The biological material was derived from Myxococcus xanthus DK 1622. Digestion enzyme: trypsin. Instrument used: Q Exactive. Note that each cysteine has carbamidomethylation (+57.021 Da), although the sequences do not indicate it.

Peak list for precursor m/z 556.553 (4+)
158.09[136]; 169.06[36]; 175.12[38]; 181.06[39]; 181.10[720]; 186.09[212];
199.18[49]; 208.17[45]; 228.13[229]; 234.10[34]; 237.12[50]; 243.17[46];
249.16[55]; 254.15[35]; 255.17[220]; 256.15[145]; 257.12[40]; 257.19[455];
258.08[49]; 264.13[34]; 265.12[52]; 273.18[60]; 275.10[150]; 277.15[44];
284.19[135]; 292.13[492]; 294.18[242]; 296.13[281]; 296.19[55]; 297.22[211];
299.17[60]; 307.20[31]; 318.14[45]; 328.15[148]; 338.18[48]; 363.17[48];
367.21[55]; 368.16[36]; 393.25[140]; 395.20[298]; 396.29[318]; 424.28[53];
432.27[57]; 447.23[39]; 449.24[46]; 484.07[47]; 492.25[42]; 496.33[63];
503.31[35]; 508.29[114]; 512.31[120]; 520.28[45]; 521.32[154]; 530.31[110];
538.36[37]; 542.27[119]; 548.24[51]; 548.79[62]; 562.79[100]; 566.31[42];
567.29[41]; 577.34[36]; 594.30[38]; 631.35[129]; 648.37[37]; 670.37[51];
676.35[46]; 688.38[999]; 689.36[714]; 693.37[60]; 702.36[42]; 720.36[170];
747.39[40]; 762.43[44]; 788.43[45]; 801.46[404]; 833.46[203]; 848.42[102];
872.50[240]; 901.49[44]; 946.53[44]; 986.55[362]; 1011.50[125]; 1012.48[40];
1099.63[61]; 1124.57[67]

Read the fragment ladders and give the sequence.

The neutral mass calculated from the precursor m/z 556.553 and charge 4+ is 2222.183 Da.

y ladder from the C-terminus, baseline water + proton = 19.018:
y2 294.18: +275.16 = a gap that may be F + K (this step gives no order)
y3 393.25: +99.07 = V
y4 530.31: +137.06 = H
y5 631.35: +101.04 = T
y6 688.38: +57.03 = G
y7 801.46: +113.08 = L/I
y8 872.50: +71.04 = A
y9 986.55: +114.05 = N
y10 1099.63: +113.08 = L/I
Whole peptide (MH+) minus the last y ion: 1123.56 = a gap, not read here

Beginning at a proton (1.007), read the b ions from the N-terminus:
b2 292.13: +291.12 = a gap that may be Q + Y (this step gives no order)
b3 363.17: +71.04 = A
b5 548.24: +185.07 = a gap that may be A + N, or G + Q (this step gives no order)
b6 676.35: +128.11 = K
b7 747.39: +71.04 = A
b8 848.42: +101.03 = T
b9 1011.50: +163.08 = Y
b10 1124.57: +113.07 = L/I

Partial sequence: {291.12}A{185.07}KATYLLNALGTHV{275.16}. L is written for L/I.

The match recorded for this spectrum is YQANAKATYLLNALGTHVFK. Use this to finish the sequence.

291.12: YQ, 291.122 by calculation
185.07: NA, 185.080 by calculation
275.16: FK, 275.163 by calculation
Its calculated mass is 2222.185 Da, and the precursor gives 2222.183.

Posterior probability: 0.99
Ion assignments: 688.38 -> y6; 292.13 -> b2; 801.46 -> y7; 986.55 -> y9; 395.20 -> int. GTHV; 296.13 -> int. GTH; 294.18 -> y2; 872.50 -> y8; 275.10 -> b2-NH3; 393.25 -> y3; 631.35 -> y5; 1011.50 -> b9; 530.31 -> y4; 848.42 -> b8; 562.79 -> b10++; 1124.57 -> b10; 1099.63 -> y10; 299.17 -> int. LNA; 367.21 -> y10+++; 548.24 -> b5; 670.37 -> y6-H2O; 338.18 -> int. THV; 363.17 -> b3; 449.24 -> int. ATYL; 676.35 -> b6; 277.15 -> y2-NH3; 747.39 -> b7; 257.12 -> int. ANA; 264.13 -> a2